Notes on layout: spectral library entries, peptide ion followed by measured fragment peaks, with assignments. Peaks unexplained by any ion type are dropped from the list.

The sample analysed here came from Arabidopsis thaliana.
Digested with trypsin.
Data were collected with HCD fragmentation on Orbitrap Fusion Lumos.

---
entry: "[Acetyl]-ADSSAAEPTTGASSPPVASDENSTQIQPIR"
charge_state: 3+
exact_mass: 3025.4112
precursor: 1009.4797
mz: [456.1731,385.1360,876.4507,385.2563,1751.8901,1387.6802,1458.7192,474.1837,513.3154,229.0820,298.1036,545.2210,1185.6222,316.1143,1654.8376,1056.5803,175.1189,942.5378,1300.6454,282.1450,428.2142,855.5063,754.4587,365.2192,288.1193,626.3993,867.9432,403.1462,294.1816,1557.7804,567.2767,114.0551,495.3044,199.1076,1838.9197,201.0869,368.2298,1734.8771,827.9211,181.0971,169.1336,230.1135,185.0922,867.4491,197.1282,1441.6921,264.1344,496.2895,1168.6013,268.1657,317.1462,299.1358,157.0970,515.2469,357.1785,159.0766,1637.8235,359.1559,527.2089,452.2493,271.1766,1925.9543,1167.6112,1370.6656,432.1732]
intensity: [100,76,70,61,39,33,31,31,27,26,26,25,24,24,21,19,18,16,16,13,12,11,11,11,11,11,11,10,9,9,8,7,7,7,6,6,6,6,6,6,6,6,5,5,5,4,4,4,4,4,4,4,4,4,4,4,4,3,3,3,3,3,3,3,3]
ion: ["b5-H2O","b4-H2O","y16++","y3","y16","y12","y13","b5","y4","b2","b3-H2O","b6","y10","b3","y15","y9","y1","y8","y11","internal SPP","internal PTTGA","y7","y6","internal PPVA","a3","y5","y16-NH3++","b4","internal PPV","y14","internal PPVASD","b1","y4-H2O","internal PT","y17","a2","y3-NH3","y16-NH3","y15++","internal PT-H2O","internal PV-CO","internal TQ","internal SP","y16-H2O++","internal PV","y13-NH3","internal SPP-H2O","y4-NH3","y10-NH3","internal PVA","internal STQ","internal STQ-H2O","internal SP-CO","internal PTTGAS","internal PTTG","internal SA","y15-NH3","internal SAAE","b6-H2O","internal PPVAS","y2-NH3","y18","y10-H2O","y12-NH3","internal ENST"]
Certainty: 0.99